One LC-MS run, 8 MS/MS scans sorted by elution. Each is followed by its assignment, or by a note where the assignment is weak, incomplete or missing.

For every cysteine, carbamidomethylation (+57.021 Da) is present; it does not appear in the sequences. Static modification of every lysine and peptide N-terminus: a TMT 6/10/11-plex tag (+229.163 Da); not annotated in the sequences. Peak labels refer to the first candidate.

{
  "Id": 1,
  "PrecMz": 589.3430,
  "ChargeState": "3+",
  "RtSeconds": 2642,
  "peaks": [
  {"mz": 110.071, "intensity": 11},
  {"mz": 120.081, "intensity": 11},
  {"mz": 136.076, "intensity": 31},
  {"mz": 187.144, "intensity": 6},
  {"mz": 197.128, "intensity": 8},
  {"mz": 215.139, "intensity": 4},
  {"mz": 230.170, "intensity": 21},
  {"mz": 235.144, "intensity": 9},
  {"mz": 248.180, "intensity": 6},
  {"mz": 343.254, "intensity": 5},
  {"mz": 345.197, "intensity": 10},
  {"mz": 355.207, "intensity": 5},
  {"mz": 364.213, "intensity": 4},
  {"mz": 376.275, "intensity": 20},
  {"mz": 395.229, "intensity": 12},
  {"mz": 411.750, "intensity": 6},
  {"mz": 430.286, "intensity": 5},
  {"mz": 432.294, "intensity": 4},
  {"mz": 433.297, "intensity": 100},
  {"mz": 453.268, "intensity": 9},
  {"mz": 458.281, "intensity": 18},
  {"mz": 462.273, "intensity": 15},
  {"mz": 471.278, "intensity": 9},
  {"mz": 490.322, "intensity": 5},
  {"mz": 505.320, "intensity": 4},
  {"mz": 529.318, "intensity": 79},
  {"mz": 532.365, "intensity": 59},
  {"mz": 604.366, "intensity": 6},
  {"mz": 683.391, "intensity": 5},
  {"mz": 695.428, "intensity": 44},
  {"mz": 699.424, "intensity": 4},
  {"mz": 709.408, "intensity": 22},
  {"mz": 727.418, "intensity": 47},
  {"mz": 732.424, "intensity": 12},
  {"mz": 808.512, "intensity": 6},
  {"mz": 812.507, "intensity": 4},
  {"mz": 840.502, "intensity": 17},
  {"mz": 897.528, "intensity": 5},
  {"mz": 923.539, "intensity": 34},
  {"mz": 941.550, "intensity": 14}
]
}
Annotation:
ion	m/z
y1	376.28
b3	529.32
b5	699.42
b7	941.55
b7-H2O	923.54
imm. Y	136.08
tag ion	230.17
Match: VAQ[Deamidated]VAEITYGQK
How sure: 30%
Could also be: ILCFYGPPGVGK, probability 10%

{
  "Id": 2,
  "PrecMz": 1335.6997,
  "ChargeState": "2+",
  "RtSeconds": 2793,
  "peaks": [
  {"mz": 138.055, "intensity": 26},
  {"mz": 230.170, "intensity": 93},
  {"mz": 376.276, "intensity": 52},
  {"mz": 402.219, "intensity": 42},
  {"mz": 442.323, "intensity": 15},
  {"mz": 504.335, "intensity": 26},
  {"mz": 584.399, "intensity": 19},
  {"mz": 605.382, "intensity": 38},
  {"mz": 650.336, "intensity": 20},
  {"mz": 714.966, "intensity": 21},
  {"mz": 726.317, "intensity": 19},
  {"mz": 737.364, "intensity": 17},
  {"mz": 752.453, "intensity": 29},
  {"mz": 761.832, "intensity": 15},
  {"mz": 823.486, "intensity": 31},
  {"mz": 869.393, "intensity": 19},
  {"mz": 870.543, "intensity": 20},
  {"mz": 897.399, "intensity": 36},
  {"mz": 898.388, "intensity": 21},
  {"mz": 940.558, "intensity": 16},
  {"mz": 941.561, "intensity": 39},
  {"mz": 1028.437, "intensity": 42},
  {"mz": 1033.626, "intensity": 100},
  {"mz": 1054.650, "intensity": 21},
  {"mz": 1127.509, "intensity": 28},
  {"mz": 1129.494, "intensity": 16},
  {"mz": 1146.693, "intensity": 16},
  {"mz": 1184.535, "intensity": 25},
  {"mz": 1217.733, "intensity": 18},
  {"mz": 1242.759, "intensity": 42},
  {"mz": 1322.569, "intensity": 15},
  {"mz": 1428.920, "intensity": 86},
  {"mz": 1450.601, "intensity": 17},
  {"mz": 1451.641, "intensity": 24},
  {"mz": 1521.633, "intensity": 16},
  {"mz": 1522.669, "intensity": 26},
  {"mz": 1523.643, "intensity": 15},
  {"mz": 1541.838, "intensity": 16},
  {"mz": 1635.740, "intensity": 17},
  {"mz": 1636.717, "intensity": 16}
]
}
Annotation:
ion	m/z
y1	376.28
y2	504.34
y3	605.38
y4	752.45
y5	823.49
y7	1033.63
y9	1217.73
b2	402.22
b4	650.34
b5	737.36
b6	897.40
b7	1028.44
b8	1127.51
b9	1184.54
tag ion	230.17
Match: GDTFSCMVGHEALPLAFTQK isolated at M+3
How sure: 99%

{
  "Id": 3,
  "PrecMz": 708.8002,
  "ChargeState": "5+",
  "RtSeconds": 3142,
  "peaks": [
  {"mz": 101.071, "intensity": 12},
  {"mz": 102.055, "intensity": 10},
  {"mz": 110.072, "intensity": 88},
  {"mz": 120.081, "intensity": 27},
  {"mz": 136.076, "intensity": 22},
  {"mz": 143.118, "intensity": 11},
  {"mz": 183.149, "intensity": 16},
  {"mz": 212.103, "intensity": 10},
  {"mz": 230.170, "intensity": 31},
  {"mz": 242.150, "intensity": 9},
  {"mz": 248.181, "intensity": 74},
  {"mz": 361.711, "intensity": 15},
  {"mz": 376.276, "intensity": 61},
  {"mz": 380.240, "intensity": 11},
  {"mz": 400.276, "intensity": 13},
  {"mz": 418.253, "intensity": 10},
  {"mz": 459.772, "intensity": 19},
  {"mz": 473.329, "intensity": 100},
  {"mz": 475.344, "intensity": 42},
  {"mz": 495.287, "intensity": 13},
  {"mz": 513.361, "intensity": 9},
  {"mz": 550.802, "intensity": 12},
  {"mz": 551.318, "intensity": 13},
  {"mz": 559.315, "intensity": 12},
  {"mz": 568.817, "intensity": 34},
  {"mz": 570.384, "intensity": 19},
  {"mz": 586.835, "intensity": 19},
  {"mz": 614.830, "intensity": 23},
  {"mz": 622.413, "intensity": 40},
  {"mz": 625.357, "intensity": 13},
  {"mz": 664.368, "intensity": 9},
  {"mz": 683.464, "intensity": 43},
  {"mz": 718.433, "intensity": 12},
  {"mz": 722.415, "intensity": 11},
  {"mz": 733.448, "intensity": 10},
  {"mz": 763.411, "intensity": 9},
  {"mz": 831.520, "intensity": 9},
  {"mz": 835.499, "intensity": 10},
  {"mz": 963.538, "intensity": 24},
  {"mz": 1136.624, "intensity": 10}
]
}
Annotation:
ion	m/z
y1	376.28
y2	473.33
y4	683.46
b5	722.42
b5^2	361.71
b6	835.50
b6^2	418.25
b9	1136.62
b9^2	568.82
b10^2	625.36
b7-H2O^2	459.77
b8-H2O^2	495.29
internal-NP	212.10
internal-LQ	242.15
imm. Q	101.07
imm. E	102.06
imm. H	110.07
tag ion	230.17
Match: HGLANLTAELLQQGANPNLQTEEALPLPK isolated at M+1
How sure: 80%

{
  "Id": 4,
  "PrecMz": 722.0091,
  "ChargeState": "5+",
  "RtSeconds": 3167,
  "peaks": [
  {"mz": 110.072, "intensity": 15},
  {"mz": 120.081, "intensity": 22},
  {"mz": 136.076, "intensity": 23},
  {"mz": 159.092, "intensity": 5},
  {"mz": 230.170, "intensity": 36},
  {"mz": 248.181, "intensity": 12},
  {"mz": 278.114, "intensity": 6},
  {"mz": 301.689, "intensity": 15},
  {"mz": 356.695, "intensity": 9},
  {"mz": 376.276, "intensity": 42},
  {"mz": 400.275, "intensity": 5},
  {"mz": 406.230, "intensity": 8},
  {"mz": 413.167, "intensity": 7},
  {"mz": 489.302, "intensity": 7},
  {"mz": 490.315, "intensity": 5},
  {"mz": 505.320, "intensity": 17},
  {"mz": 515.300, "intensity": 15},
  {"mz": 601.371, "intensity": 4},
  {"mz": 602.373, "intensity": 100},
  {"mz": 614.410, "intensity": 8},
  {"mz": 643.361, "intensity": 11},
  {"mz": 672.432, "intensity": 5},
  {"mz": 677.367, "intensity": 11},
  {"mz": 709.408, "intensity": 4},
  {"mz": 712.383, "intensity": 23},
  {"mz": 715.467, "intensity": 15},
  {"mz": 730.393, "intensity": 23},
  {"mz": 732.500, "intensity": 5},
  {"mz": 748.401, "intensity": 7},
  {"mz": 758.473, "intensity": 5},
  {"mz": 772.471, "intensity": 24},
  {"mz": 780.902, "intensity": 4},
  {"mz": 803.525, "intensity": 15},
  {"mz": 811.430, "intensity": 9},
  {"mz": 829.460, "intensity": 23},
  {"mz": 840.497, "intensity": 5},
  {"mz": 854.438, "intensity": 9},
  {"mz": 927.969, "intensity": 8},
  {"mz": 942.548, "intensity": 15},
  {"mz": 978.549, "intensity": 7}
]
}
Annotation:
ion	m/z
y1	376.28
y2	505.32
y3	602.37
y3^2	301.69
b2	400.28
b3	515.30
b4	643.36
b5	730.39
b6	829.46
b7	942.55
b10^2	772.47
b14^2	978.55
b5-H2O	712.38
internal-YN	278.11
internal-PDAE	413.17
imm. Y	136.08
tag ion	230.17
Match: AVDQSVLLMKPDAELSASSVYNLLPEK isolated at M+1
How sure: 85%

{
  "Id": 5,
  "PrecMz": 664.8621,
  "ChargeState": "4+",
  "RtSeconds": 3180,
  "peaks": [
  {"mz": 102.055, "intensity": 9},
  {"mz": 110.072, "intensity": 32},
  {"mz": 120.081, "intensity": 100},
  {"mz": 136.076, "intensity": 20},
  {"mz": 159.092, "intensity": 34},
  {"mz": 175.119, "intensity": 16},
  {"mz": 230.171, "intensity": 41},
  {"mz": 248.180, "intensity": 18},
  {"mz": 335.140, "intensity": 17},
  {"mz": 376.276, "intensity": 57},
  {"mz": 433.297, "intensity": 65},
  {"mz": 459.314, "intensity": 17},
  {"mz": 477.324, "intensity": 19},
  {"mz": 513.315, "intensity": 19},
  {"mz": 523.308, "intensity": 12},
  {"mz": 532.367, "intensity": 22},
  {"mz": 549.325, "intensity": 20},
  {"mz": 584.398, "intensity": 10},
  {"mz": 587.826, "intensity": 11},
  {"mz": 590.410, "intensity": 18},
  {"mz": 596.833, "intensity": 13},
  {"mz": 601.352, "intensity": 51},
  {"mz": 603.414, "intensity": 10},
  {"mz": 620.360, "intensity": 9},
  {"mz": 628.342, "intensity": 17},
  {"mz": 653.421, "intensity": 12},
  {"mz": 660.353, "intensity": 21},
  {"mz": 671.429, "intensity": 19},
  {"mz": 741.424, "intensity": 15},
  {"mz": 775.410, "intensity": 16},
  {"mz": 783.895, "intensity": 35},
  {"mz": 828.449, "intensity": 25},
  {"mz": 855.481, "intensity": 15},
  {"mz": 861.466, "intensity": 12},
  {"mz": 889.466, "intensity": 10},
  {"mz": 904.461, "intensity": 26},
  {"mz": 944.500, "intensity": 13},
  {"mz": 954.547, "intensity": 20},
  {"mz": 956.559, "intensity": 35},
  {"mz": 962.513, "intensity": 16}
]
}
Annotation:
ion	m/z
y1	376.28
y2	433.30
y3	532.37
b5	855.48
b6	954.55
b8^2	596.83
b11^2	783.90
b8-H2O^2	587.83
precursor-NH3^4	660.35
imm. E	102.06
imm. H	110.07
imm. F	120.08
imm. Y	136.08
tag ion	230.17
Match: VYSIYVHTVCDPLFEAVGK isolated at M+1
How sure: 99%

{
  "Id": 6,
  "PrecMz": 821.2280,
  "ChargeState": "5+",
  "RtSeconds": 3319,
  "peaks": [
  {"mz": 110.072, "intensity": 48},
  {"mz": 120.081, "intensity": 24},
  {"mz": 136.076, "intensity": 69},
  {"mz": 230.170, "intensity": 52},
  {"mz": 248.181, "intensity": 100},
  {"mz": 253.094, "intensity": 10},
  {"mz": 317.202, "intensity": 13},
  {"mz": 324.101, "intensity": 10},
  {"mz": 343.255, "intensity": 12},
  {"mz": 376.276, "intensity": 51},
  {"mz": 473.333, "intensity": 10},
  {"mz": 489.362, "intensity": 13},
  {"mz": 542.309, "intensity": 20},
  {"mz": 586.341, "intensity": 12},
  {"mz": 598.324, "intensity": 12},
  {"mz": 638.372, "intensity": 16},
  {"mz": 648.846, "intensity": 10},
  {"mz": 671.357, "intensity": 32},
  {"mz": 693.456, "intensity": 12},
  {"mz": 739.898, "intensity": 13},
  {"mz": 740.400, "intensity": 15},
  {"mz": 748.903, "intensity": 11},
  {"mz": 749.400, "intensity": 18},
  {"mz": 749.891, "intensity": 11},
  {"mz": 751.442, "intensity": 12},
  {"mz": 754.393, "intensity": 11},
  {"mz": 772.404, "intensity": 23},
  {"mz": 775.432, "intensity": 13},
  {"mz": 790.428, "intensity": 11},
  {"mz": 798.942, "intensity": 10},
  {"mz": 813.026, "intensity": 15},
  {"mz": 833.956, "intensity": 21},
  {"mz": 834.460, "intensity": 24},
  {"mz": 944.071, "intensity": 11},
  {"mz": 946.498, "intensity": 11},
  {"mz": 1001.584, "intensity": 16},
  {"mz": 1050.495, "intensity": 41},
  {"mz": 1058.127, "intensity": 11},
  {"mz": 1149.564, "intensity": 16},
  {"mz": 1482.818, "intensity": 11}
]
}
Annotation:
ion	m/z
y1	376.28
y4-NH3	790.43
imm. H	110.07
imm. F	120.08
imm. Y	136.08
tag ion	230.17
Match: TDCPIHVYFVLDTSESVTMQSPTDILLFHM[Oxidation]K isolated at M+3
How sure: 30%
Could also be: TKPTVVGVDTHM[Oxidation]ELDEVHCCPGRDSGGGFIK, probability 15%; TDCPIHVYFVLDTSESVTM[Oxidation]QSPTDILLFHMK isolated at M+3, probability 10%

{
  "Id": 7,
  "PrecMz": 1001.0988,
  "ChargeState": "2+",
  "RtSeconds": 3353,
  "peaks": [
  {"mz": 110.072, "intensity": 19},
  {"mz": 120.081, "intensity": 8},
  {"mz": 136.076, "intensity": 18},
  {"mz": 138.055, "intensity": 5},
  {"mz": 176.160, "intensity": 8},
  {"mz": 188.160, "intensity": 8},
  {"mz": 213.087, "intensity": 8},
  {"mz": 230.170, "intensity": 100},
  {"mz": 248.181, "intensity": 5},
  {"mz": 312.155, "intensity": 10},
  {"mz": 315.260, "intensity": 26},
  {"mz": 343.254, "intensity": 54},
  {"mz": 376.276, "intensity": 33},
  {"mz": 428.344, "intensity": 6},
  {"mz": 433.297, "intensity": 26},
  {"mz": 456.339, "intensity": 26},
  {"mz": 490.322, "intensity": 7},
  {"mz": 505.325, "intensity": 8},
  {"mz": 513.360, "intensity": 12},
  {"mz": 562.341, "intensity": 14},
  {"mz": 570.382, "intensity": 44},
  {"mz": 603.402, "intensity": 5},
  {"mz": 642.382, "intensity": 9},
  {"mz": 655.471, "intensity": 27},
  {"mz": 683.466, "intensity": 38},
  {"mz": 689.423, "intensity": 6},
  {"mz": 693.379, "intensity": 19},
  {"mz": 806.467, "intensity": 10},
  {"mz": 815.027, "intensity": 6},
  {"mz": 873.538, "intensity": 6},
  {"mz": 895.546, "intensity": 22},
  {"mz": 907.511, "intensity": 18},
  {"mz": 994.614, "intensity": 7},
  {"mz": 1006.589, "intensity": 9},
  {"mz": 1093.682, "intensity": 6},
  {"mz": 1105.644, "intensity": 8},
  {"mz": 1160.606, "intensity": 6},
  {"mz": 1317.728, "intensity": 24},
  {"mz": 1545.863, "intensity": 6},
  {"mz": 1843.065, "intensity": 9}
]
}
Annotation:
ion	m/z
y1	376.28
y2	433.30
y3	562.34
y4	693.38
y5	806.47
y6	907.51
y7	1006.59
y8	1105.64
y10	1317.73
b1	343.25
b2	456.34
b3	513.36
b4	570.38
b5	683.47
b7	895.55
b8	994.61
b9	1093.68
a1	315.26
a2	428.34
a5	655.47
internal-PD	213.09
internal-PDV	312.16
tag ion	230.17
Match: LIGGLPDVVTIMEGK isolated at M+1
How sure: 99%

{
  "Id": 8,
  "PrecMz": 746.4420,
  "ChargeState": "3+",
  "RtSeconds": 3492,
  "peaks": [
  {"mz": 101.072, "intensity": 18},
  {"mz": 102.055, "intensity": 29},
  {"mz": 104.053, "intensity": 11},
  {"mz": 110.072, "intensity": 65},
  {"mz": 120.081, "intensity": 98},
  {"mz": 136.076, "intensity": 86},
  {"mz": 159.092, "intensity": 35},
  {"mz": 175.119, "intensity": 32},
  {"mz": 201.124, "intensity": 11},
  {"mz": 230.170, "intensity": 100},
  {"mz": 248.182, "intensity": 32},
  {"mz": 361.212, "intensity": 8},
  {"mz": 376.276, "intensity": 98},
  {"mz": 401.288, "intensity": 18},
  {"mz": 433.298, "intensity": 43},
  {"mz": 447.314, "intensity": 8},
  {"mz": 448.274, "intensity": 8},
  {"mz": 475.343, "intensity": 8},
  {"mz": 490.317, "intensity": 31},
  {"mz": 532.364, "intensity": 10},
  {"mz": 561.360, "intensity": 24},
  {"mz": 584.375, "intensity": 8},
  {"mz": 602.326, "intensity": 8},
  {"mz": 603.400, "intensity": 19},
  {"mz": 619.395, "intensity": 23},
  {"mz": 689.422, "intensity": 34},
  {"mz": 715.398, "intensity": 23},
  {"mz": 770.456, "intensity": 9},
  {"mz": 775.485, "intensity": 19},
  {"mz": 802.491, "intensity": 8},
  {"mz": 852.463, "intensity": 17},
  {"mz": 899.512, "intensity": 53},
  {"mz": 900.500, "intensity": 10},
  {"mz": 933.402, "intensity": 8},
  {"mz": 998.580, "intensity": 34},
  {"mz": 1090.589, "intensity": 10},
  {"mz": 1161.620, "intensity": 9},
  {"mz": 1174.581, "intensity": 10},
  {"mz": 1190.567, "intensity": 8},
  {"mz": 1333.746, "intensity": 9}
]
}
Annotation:
ion	m/z
y1	376.28
y2	433.30
y3	532.36
y4	619.40
y6	775.49
b6	770.46
b7	899.51
b8	998.58
b9	1161.62
imm. E	102.06
imm. Y	136.08
tag ion	230.17
Match: IGGAIEEVYVSLGVSVGK isolated at M+2
How sure: 99%

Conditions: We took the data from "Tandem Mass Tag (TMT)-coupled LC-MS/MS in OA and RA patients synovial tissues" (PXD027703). The sample under study is from Homo sapiens. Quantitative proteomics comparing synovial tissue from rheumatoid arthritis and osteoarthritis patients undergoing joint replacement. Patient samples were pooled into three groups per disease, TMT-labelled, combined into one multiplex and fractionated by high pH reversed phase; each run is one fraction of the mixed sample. Experimental condition: run type: fraction series; material: synovial tissue; mixed groups: rheumatoid arthritis pools and osteoarthritis pools; extract: high pH reversed-phase peptide fraction. Protease for the digest: trypsin. Instrument: Q Exactive, HCD.